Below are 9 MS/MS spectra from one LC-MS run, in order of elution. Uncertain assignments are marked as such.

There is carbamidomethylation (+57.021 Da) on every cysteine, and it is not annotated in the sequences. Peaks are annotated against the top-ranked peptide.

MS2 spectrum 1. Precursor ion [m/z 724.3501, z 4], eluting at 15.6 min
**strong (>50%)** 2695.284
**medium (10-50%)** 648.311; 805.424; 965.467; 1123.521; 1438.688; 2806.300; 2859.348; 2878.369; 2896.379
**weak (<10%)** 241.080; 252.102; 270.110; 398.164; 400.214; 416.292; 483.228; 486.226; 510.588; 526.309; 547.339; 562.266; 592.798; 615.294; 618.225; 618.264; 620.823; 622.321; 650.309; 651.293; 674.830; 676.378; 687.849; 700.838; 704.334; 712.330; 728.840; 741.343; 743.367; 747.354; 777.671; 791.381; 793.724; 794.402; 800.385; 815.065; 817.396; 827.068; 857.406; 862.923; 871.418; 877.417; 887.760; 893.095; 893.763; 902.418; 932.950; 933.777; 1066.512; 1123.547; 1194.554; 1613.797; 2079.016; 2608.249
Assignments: -
Proposed peptide: unassigned

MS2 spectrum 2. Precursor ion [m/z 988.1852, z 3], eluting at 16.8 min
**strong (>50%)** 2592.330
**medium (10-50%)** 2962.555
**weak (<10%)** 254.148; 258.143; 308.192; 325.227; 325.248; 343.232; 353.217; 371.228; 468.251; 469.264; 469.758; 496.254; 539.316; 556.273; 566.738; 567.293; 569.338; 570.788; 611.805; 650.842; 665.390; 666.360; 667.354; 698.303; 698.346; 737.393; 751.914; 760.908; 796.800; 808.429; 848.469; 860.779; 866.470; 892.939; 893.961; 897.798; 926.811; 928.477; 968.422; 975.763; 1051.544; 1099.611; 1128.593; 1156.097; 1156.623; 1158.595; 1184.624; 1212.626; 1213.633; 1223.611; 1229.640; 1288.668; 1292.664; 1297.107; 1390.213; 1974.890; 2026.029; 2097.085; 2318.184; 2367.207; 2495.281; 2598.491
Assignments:
- 1158.595: y10
- 1229.640: y11 +A
- 650.842: y12^2 +A
- 892.939: y18^2
- 928.477: y19^2 +A
- 2026.029: y21 +VA
- 2097.085: y22 +A
- 2367.207: y26
- 1212.626: y27^2 +G
- 2495.281: y28 +A
- 2592.330: y29 +P
- 897.798: y30^3 +V
- 926.811: y31^3 +S
- 371.228: b4
- 539.316: b6 +PA
- 866.470: b11
- 258.143: y2-H2O
- 570.788: y10-H2O^2
- 254.148: b3-H2O
- 353.217: b4-H2O
- 848.469: b11-H2O
- 343.232: a4
- 2962.555: parent
Proposed peptide: LASVPAGGGGVAVAAP(ox)TGAAAAAPAAEEKKEEK (speculative)

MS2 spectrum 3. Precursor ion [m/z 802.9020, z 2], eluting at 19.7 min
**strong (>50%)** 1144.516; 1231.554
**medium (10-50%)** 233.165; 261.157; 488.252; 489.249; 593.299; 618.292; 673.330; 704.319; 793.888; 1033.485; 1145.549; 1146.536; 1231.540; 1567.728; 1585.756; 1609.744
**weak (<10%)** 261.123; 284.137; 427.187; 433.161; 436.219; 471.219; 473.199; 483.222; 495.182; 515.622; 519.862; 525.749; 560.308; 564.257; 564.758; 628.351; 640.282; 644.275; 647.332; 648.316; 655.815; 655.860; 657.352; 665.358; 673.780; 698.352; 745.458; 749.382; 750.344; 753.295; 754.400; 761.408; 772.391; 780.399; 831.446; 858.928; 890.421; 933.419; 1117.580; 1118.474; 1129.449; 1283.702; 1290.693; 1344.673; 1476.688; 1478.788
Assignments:
- 488.252: y4
- 704.319: y6 +SE
- 933.419: y8 +QT
- 1144.516: y10 +PN
- 1231.554: y11 +S
- 261.157: b2 +LF
- 471.219: y4-NH3
- 564.257: y10-NH3^2
- 233.165: a2
- 793.888: parent-H2O^2
- 564.758: y10-NH3^2 M+1
Proposed peptide: LFISPNQTSEPSER (good)
Monoisotopic mass: 1603.7842 Da | Order not shown by the fragments: L1-F2, P5-N6, Q7-T8, S9-E10, P11-R14

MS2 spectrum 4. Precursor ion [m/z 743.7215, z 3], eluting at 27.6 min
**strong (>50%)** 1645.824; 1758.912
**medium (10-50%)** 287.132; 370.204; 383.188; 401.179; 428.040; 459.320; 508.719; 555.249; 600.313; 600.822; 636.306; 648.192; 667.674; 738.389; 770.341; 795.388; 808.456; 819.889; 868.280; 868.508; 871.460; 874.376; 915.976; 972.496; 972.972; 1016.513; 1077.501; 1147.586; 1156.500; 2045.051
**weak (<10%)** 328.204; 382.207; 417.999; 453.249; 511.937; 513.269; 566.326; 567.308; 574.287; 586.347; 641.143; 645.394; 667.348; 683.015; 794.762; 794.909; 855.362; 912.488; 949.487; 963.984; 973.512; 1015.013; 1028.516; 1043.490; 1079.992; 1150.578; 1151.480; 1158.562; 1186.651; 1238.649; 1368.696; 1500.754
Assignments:
- 459.320: y4
- 645.394: y6 +AD
- 808.456: y7 +Y
- 1147.586: y10 +H(ox)DA
- 574.287: y10^2
- 794.909: y14^2
- 1645.824: y15 +G
- 1758.912: y16 +I
- 972.496: y18^2 +NA
- 2045.051: y19 +T
- 963.984: y18-NH3^2
- 382.207: b4-H2O
- 383.188: b4-NH3
- 453.249: b5-H2O
- 566.326: b6-H2O
- 567.308: b6-NH3
- 738.389: b8-NH3
- 819.889: b16-NH3^2
Proposed peptide: ALTNAIGNLDVH(ox)DAYADALKK (tentative)

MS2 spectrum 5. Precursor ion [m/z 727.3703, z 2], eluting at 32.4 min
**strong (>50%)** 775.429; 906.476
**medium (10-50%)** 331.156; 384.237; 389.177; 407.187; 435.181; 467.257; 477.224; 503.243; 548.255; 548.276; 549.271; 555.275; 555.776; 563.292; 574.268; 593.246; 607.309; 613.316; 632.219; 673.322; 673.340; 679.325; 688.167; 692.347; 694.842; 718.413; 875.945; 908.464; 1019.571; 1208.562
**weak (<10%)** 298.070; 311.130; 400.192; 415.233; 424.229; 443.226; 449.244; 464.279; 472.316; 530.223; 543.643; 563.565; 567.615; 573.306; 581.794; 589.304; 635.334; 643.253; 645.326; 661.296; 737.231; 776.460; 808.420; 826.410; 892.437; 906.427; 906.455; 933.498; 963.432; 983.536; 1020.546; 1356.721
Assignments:
- 718.413: y8
- 775.429: y9 +G
- 906.476: y10 +M
- 1019.571: y11 +L
- 435.181: b4
- 548.276: b5 +L
- 679.325: b6 +M
- 892.437: b9 +GGV
- 661.296: b6-H2O
Proposed peptide: ATDFLMGGVSAAVSK (fair)

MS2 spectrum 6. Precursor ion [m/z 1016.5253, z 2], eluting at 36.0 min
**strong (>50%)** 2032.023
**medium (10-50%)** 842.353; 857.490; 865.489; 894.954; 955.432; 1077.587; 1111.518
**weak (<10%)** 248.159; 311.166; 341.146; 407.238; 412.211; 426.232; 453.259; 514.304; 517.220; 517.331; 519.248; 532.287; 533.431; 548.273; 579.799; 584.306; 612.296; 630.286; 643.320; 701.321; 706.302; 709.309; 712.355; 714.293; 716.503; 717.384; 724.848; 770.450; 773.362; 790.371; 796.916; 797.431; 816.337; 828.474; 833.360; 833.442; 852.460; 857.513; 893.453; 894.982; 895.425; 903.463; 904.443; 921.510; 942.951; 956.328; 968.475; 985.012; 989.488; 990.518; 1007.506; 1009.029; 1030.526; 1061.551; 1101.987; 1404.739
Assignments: -
Proposed peptide: unknown

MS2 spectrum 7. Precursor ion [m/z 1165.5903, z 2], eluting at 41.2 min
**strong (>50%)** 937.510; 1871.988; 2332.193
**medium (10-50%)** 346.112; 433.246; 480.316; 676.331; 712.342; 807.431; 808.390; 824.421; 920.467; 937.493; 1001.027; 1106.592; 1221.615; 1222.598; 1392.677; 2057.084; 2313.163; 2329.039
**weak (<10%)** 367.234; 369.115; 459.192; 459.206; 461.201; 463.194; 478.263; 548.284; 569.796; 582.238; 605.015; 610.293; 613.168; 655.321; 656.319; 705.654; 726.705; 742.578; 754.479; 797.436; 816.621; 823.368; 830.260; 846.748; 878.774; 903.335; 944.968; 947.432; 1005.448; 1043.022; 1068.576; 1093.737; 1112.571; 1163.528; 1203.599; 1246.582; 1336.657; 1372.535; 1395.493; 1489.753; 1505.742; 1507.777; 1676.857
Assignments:
- 433.246: y4
- 676.331: y6 +NE
- 1106.592: y10
- 1221.615: y11 +N(deam)
- 1392.677: y13 +GN
- 1505.742: y14 +L
- 1871.988: y18
- 2057.084: y20 +GQ
- 459.206: b4
- 655.321: b6 +PV
- 712.342: b7 +G
- 1507.777: b15
- 1203.599: y11-H2O
- 807.431: b8-H2O
- 808.390: b8-NH3
- 367.234: int(PVGI)
- 480.316: int(PVGIL)
Proposed peptide: ICGQPVGILGNN(deam)GILFNESAQK (firm)
Monoisotopic mass: 2329.1736 Da | Order not shown by the fragments: I1-C2, G3-Q4, P5-V6, G10-N11, G13-L15, N17-E18, S19-K22

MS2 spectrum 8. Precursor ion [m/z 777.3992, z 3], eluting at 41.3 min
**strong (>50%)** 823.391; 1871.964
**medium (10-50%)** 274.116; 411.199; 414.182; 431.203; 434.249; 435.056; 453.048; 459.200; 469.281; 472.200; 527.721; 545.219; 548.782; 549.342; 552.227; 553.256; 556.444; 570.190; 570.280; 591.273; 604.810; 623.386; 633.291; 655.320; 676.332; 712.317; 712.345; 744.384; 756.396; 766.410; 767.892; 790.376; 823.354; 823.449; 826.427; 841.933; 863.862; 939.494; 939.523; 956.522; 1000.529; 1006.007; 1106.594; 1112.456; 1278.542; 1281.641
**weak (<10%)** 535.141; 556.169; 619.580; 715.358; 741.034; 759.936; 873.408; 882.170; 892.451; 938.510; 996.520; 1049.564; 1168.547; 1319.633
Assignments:
- 676.332: y6
- 823.391: y7 +F
- 1049.564: y9 +IL
- 1106.594: y10 +G
- 1871.964: y18
- 1000.529: y19^2 +Q
- 459.200: b4
- 655.320: b6 +PV
- 712.345: b7 +G
- 938.510: b9 +IL
- 1281.641: b13
- 744.384: y14-H2O^2
Proposed peptide: ICGQPVGILGNN(deam)GILFNESAQK (speculative); or ICGQPVGILGN(deam)NGILFNESAQK (speculative)
The fragments leave the site open.

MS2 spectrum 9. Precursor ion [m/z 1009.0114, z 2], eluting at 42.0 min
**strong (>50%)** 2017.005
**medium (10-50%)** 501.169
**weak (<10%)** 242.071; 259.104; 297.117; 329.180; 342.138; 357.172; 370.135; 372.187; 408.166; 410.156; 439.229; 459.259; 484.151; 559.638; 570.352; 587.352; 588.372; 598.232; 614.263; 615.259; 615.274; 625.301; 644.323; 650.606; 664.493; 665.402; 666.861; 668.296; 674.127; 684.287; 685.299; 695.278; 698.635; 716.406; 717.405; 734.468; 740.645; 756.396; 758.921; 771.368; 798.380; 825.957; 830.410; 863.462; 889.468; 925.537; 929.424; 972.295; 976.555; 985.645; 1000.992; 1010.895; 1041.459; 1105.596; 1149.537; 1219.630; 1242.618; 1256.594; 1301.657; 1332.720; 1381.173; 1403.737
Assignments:
- 459.259: y4
- 587.352: y5 +K
- 716.406: y6 +E
- 863.462: y7 +F
- 976.555: y8 +I
- 1105.596: y9 +E
- 1219.630: y10 +N
- 1332.720: y11 +I
- 666.861: y11^2
- 1403.737: y12 +A
- 758.921: y13^2 +L
- 259.104: b3 +SNG
- 370.135: b4 +Q(-nh3)
- 501.169: b5 +M
- 614.263: b6 +L
- 685.299: b7 +A
- 798.380: b8 +I
- 1041.459: b10 +NE
- 484.151: b5-NH3
- 771.368: b14-NH3^2
- 342.138: a4
- 2017.005: parent
- 372.187: int(EKN)
Proposed peptide: SNGQ(-nh3)MLAINEIFEKNPTK (fair)

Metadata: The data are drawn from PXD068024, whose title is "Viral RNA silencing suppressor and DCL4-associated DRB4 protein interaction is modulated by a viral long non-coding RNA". This one is from Nicotiana benthamiana. The sample: material: leaf; treatment: TurboID-EYFP-p14 (bait); extract: streptavidin enrichment of biotinylated proteins; dose: 200 µM biotin; time: 40 h post-infiltration plus 6 h biotin; method: timsTOF Pro 2, DDA. The digestion used trypsin.